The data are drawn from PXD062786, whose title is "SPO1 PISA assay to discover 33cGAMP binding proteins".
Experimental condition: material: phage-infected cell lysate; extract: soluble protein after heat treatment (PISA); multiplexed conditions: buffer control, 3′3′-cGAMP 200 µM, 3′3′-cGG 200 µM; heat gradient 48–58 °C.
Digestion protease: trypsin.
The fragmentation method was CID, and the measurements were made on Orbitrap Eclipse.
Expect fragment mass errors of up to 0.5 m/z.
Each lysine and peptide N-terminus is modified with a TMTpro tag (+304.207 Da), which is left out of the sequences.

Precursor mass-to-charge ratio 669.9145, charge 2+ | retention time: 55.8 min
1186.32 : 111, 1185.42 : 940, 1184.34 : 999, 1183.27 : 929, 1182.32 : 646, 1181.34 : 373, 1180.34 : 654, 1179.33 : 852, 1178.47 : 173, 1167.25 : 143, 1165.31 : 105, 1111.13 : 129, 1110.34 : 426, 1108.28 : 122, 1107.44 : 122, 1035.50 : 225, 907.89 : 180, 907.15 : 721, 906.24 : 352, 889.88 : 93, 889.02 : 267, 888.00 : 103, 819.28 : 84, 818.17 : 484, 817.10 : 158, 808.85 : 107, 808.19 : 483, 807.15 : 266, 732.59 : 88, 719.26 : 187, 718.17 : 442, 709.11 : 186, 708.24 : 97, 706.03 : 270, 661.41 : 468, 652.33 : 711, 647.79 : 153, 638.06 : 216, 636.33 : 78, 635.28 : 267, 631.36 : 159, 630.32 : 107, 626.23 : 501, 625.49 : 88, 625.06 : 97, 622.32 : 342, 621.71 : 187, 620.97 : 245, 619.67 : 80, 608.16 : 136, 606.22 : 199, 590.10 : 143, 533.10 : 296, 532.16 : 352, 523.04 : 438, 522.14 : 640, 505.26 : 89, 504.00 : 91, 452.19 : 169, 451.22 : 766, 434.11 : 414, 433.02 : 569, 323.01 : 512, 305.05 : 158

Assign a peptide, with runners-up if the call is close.
QVGEVAK
Chance of being right: 0.95
Runners-up: nothing close

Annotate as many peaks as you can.
b1 433.02 | y1 451.22 | y1 13C 452.19 | y2 522.14 | b2 532.16 | b4 718.17 | b4 13C 719.26 | y6 906.24

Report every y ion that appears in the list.
y1, y2 and y6.

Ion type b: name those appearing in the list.
b1, b2 and b4.

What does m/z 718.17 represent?
The identity of the m/z 718.17 peak is b4: the first 4 residues (QVGE), charge 1+.

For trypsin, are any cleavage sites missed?
There are none.